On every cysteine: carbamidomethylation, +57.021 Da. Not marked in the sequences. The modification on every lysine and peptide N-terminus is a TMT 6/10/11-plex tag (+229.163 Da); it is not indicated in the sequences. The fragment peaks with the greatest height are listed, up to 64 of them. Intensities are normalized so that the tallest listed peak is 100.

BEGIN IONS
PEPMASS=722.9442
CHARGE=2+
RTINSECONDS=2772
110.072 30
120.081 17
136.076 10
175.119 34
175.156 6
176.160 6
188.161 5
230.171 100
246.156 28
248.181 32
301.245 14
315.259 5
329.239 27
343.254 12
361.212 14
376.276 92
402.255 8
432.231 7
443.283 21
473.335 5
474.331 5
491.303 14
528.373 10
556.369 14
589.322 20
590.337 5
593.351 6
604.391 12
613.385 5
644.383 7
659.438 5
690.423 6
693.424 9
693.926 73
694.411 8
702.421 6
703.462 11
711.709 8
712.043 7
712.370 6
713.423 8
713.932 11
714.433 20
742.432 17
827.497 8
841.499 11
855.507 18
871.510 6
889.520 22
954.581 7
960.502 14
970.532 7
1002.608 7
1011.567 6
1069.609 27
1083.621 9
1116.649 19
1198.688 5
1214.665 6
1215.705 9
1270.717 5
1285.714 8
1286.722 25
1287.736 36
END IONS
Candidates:
1) VNIGEVLDK | 99%
Mods: only the fixed ones
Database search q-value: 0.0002
Ion assignments:
intact tag	230.17
a1	301.25
b1	329.24
y1	376.28
b2	443.28
y2	491.30
a3	528.37
b3	556.37
y3	604.39
b4	613.39
y4	703.46
precursor-H2O 2+	713.93
precursor-NH3 2+	714.43
b5	742.43
b6	841.50
y6-H2O	871.51
y6	889.52
b7	954.58
y7	1002.61
b8	1069.61
y8	1116.65

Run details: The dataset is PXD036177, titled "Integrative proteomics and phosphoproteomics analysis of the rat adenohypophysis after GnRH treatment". Species sampled: Rattus norvegicus. The sample: material: adenohypophysis; multiplexed conditions: negative control and GnRH (gonadorelin) treated. The protease used was trypsin. Note that the data were acquired on Q Exactive HF with HCD fragmentation.